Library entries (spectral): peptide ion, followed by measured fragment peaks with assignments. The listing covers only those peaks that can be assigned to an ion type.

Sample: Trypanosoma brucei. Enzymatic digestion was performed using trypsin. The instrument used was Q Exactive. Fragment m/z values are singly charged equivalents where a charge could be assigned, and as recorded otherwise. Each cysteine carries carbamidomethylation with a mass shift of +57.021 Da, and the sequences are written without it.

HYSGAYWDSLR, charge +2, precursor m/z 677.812
• [110.072] 84 [Imm-H]
• [136.076] 16 [Imm-Y]
• [158.093] 2 [y1-NH3]
• [159.092] 5 [Imm-W]
• [173.129] 2 [internal-SL-CO]
• [175.119] 16 [y1]
• [183.114] 2 [internal-SL-H2O]
• [201.124] 2 [internal-SL]
• [216.098] 3 [internal-SGA]
• [273.135] 58 [a2]
• [288.203] 2 [y2]
• [301.130] 57 [b2]
• [375.236] 25 [y3]
• [388.160] 2 [b3]
• [490.264] 3 [y4]
• [839.407] 7 [y6]
• [910.442] 4 [y7]
• [967.464] 21 [y8]
• [980.389] 3 [b8]
• [1036.485] 9 [y9-H2O]
• [1054.497] 100 [y9]
• [1199.544] 3 [y10-H2O]
• [1217.561] 54 [y10]
P(correct): 0.99

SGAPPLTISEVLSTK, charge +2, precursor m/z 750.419
• [129.103] 5 [y1-H2O]
• [130.087] 3 [y1-NH3]
• [145.061] 4 [b2]
• [147.113] 6 [y1]
• [183.149] 4 [internal-PL-CO]
• [187.144] 14 [internal-LT-CO]
• [195.113] 1 [internal-PP]
• [211.144] 2 [internal-PL]
• [215.140] 4 [internal-LT]
• [216.098] 3 [b3]
• [248.160] 3 [y2]
• [308.197] 3 [internal-PPL]
• [313.151] 2 [b4]
• [335.191] 4 [y3]
• [448.276] 2 [y4]
• [547.340] 2 [y5]
• [585.344] 2 [y11-H2O++]
• [763.421] 5 [y7]
• [876.502] 5 [y8]
• [959.534] 1 [y9-H2O]
• [977.549] 10 [y9]
• [1090.629] 2 [y10]
• [1187.688] 23 [y11]
• [1266.729] 7 [y12-H2O]
• [1284.743] 100 [y12]
P(correct): 0.99

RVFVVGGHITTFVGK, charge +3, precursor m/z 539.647
• [110.072] 41 [Imm-H]
• [120.081] 65 [b2-NH3++]
• [129.103] 100 [y1-H2O]
• [130.086] 19 [y1-NH3]
• [147.113] 23 [y1]
• [186.125] 6 [y2-H2O]
• [204.134] 22 [y2]
• [386.214] 10 [b3-NH3]
• [502.312] 8 [b4]
• [652.359] 16 [y6]
• [715.425] 27 [b7]
• [765.446] 6 [y7]
• [824.487] 26 [a8]
• [852.483] 39 [b8]
• [965.567] 11 [b9]
• [1066.622] 5 [b10]
• [1149.648] 16 [b11-H2O]
• [1167.667] 7 [b11]
P(correct): 0.99